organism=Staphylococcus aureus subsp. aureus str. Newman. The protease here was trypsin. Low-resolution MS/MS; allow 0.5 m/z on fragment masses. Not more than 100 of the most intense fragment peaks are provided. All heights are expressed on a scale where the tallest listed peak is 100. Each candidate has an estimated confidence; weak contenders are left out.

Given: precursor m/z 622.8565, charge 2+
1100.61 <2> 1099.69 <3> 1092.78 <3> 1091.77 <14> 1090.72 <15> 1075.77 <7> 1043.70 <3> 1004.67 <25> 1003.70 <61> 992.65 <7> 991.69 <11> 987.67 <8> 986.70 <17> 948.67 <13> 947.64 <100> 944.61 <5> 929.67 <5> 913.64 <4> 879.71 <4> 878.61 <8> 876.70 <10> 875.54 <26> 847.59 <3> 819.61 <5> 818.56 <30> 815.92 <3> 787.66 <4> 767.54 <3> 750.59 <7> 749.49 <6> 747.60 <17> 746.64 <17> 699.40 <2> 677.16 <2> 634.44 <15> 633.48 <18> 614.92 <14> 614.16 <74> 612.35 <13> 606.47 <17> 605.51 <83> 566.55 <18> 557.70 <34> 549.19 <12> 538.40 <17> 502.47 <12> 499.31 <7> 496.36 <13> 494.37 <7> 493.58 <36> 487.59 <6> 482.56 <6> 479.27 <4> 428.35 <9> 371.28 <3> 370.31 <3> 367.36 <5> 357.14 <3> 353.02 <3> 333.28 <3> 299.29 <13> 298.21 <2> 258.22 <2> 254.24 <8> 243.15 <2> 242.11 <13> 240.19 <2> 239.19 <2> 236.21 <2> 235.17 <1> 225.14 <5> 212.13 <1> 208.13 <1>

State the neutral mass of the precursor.
(m/z − 1.00728) × 2 = 1243.698 Da.

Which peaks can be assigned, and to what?
mz,ion
254.24,y2
367.36,y3
496.36,y4
633.48,y5
746.64,y6
875.54,y7
1003.70,y8
502.47,y8++
566.55,y9++
242.11,b2
370.31,b3
499.31,b4
612.35,b5
749.49,b6
878.61,b7
991.69,b8
1090.72,b9
236.21,y2-H2O
479.27,y4-NH3
986.70,y8-NH3
493.58,y8-H2O++
225.14,b2-NH3
614.16,p-H2O++
876.70,y7 isotope
879.71,b7 isotope
987.67,y8-NH3 isotope
992.65,b8 isotope
1004.67,y8 isotope

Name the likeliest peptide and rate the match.
LQQELHEIVK[Label:13C(6)15N(2)] (firm, 99%)

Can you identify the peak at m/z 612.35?
The annotation at m/z 612.35 is b5, which stands for the first 5 residues (LQQEL), charge 1+.